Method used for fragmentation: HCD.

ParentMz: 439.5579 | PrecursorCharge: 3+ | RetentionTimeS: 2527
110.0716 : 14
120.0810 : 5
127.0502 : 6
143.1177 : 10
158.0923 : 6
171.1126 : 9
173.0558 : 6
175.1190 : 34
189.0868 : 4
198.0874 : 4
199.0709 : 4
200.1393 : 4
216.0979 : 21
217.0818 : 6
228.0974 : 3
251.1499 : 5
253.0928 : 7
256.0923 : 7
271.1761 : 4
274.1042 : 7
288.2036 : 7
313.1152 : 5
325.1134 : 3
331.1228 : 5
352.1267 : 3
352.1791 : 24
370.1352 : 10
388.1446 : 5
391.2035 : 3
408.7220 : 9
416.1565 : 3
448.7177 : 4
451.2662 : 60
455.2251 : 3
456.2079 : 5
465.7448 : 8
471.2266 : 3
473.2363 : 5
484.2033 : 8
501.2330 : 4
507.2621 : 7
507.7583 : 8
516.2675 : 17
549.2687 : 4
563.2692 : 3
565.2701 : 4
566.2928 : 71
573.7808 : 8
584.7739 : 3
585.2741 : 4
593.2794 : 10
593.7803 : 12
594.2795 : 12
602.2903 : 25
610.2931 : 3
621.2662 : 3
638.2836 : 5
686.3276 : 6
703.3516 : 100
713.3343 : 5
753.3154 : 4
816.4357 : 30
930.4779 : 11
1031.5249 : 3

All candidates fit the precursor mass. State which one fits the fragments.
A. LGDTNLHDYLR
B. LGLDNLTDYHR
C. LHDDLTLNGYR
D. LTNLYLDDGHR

(A)
Match counts for b and y ions: 16 for A, 4 for B, 4 for C and 2 for D.

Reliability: firm
Fragment matches: 110.0716 imm. H | 143.1177 a(2) | 158.0923 y(1)-NH3 | 171.1126 b(2) | 173.0558 internal GD | 175.1190 y(1) | 189.0868 internal DT-CO | 198.0874 internal TN-H2O | 199.0709 internal DT-H2O | 216.0979 internal TN | 217.0818 internal DT | 251.1499 internal LH | 253.0928 internal HD | 256.0923 internal GDT-H2O | 271.1761 y(2)-NH3 | 274.1042 internal GDT | 288.2036 y(2) | 313.1152 internal DTN-H2O | 331.1228 internal DTN | 352.1791 y(5)++ | 388.1446 internal GDTN | 408.7220 y(6)++ | 416.1565 internal HDY | 451.2662 y(3) | 465.7448 y(7)++ | 473.2363 a(5) | 484.2033 b(5)-NH3 | 501.2330 b(5) | 507.2621 y(8)-H2O++ | 507.7583 y(8)-NH3++ | 516.2675 y(8)++ | 549.2687 y(4)-NH3 | 563.2692 b(10)-NH3++ | 565.2701 y(9)-NH3++ | 566.2928 y(4) | 573.7808 y(9)++ | 593.7803 y(10)-NH3++ | 594.2795 y(10)-NH3++ M+1 | 602.2903 y(10)++ | 686.3276 y(5)-NH3 | 703.3516 y(5) | 816.4357 y(6) | 930.4779 y(7) | 1031.5249 y(8)